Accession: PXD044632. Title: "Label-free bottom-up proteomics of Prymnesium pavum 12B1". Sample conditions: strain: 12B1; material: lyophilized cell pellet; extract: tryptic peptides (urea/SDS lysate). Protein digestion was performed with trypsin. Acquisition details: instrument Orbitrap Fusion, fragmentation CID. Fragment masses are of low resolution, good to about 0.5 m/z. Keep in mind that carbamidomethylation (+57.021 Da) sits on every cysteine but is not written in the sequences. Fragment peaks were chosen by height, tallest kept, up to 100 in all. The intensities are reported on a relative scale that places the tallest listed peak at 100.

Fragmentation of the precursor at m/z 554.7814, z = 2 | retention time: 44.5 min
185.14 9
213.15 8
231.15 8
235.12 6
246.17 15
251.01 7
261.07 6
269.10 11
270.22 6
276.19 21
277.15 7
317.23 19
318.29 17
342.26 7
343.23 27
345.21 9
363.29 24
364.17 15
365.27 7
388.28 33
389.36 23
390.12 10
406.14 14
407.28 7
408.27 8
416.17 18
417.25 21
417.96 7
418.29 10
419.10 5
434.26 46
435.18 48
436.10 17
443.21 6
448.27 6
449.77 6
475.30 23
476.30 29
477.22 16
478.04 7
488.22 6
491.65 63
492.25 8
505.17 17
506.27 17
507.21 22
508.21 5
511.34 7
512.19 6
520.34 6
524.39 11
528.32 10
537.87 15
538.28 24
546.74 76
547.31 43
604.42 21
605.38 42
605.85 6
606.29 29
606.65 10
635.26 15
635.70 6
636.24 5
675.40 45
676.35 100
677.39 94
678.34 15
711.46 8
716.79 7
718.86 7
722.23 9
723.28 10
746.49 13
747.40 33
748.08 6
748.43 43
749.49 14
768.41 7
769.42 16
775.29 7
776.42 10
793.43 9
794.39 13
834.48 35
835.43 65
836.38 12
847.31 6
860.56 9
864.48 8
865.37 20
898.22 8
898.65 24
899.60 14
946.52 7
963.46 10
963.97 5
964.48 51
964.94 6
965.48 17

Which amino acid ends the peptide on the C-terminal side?
K, lysine.

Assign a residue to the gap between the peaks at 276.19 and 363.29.
The gap comes to 87.10. The residue that fits is serine (S), residue mass 87.03.

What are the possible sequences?
AGFSAAESAAVK
How sure: 99%

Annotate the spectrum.
246.17 -> y2, 317.23 -> y3, 388.28 -> y4, 475.30 -> y5, 604.42 -> y6, 675.40 -> y7, 746.49 -> y8, 276.19 -> b3, 363.29 -> b4, 434.26 -> b5, 505.17 -> b6, 963.46 -> y10-NH3, 345.21 -> b4-H2O, 416.17 -> b5-H2O, 406.14 -> a5

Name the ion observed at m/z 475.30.
m/z 475.30, ion y5, the last 5 residues (SAAVK), charge 1+.